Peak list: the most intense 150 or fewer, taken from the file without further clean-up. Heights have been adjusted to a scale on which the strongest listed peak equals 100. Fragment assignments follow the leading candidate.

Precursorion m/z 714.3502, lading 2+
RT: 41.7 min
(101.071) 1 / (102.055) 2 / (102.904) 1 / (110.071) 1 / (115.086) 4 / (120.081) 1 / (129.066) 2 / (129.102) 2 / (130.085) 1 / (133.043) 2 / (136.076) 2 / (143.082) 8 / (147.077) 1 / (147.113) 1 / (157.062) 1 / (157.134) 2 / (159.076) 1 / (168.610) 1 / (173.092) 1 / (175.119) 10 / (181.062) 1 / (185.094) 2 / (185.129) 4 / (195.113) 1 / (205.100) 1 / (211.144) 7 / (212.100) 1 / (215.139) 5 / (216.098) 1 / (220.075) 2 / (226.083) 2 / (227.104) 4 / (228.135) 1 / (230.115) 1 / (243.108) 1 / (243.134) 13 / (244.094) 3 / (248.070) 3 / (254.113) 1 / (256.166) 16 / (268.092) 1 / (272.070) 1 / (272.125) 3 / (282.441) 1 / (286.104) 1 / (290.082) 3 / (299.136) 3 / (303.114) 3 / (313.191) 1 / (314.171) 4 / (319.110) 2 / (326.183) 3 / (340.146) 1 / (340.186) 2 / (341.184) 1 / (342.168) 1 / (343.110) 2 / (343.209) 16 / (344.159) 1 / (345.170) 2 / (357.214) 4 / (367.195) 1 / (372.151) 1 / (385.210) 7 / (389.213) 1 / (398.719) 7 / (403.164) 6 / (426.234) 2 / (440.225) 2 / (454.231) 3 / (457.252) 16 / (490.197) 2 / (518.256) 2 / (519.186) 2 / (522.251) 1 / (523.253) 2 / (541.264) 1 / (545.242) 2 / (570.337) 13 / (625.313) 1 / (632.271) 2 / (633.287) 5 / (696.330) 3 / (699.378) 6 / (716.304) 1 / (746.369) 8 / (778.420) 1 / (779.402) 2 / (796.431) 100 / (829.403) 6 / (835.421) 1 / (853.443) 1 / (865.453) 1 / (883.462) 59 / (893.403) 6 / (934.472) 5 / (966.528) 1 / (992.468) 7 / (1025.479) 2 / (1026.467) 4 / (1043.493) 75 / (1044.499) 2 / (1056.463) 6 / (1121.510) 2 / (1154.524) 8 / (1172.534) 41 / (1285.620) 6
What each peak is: 175.119 [y1], 343.209 [y3], 457.252 [y4], 570.337 [y5], 699.378 [y6], 796.431 [y7], 398.719 [y7(2+)], 883.462 [y8], 1043.493 [y9], 522.251 [y9(2+)], 1172.534 [y10], 1285.620 [y11], 143.082 [b2], 256.166 [b3], 385.210 [b4], 545.242 [b5], 632.271 [b6], 326.183 [y3-NH3], 440.225 [y4-NH3], 341.184 [y6-H2O(2+)], 778.420 [y7-H2O], 779.402 [y7-NH3], 865.453 [y8-H2O], 1025.479 [y9-H2O], 1026.467 [y9-NH3], 1154.524 [y10-H2O], 367.195 [b4-H2O], 115.086 [a2], 357.214 [a4], 157.134 [internal-AL-CO], 185.094 [internal-SP], 185.129 [internal-AL], 215.139 [internal-LE-CO], 220.075 [internal-C(+57.02)S-CO], 227.104 [internal-PE], 228.135 [internal-IN], 243.134 [internal-LE], 248.070 [internal-C(+57.02)S], 272.070 [internal-EC(+57.02)-H2O], 290.082 [internal-EC(+57.02)], 314.171 [internal-ALE], 340.186 [internal-PEI], 403.164 [internal-LEC(+57.02)], 454.231 [internal-PEIN], 490.197 [internal-LEC(+57.02)S], 102.055 [immonium E], 133.043 [immonium C(cam)], 1044.499 [y9 iso1]
Candidate sequences:
#1 AALEC(+57.02)SPEINPAR (confident)
Modifications: carbamidomethylation on C5
Chemical formula: C59H98N18O21S
Theoretical neutral mass: 1426.6875 Da
Mass error: -1.1 ppm
Share of listed intensity explained: 79%

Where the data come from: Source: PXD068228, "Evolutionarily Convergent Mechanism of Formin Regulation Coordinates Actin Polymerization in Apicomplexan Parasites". The sample was prepared from Toxoplasma gondii ME49. Recorded for this sample: strain: ME49; extract: in-gel tryptic digest. Protease: trypsin. Run on Orbitrap Eclipse.